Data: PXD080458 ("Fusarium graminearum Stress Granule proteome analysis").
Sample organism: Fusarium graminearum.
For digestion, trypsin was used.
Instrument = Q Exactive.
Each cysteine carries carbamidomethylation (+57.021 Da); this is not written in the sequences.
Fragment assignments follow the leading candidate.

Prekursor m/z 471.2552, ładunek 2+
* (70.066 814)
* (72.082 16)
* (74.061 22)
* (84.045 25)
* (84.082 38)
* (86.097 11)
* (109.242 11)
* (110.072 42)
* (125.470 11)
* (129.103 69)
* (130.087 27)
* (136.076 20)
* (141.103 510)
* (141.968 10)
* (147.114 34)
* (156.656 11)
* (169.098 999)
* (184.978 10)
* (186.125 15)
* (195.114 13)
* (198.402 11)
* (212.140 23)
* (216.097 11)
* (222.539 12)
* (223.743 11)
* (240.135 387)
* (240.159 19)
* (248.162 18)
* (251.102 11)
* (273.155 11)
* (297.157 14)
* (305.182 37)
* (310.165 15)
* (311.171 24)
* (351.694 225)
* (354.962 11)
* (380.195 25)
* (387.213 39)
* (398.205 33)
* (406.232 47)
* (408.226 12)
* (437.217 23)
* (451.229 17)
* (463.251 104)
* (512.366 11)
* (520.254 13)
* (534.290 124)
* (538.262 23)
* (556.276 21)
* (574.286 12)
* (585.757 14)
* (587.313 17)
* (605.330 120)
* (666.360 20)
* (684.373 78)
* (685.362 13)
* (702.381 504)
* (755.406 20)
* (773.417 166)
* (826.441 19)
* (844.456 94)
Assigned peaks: 147.114 = y1+ +K, 248.162 = y2+ +T, 305.182 = y3+ +G, 406.232 = y4+ +T, 463.251 = y5+ +G, 534.290 = y6+ +A, 605.330 = y7+ +A, 702.381 = y8+ +P, 351.694 = y8++, 773.417 = y9+ +A, 387.213 = y9++, 844.456 = y10+ +A, 169.098 = b2+ +PA, 240.135 = b3+ +A, 408.226 = b5+ +PA, 129.103 = y1-H2O+, 130.087 = y1-NH3+, 587.313 = y7-H2O+, 684.373 = y8-H2O+, 755.406 = y9-H2O+, 826.441 = y10-H2O+, 141.103 = a2+, 212.140 = a3+, 216.097 = internal GTG, 297.157 = internal PAAG, 311.171 = internal AAPA, 398.205 = internal PAAGT, 70.066 = imm. P, 74.061 = imm. T, 84.082 = imm. K-NH3
Candidate: PAAPAAGTGTK (confident)
Mods: none; Theoretical neutral mass: 940.4978 Da; Precursor error: -2.1 ppm; Share of listed intensity explained: 91%; Backbone bonds with an ion: 10 of 10; From protein: C2H2-type domain-containing protein (FUG_LOCUS356144, A0A2H3G3X6)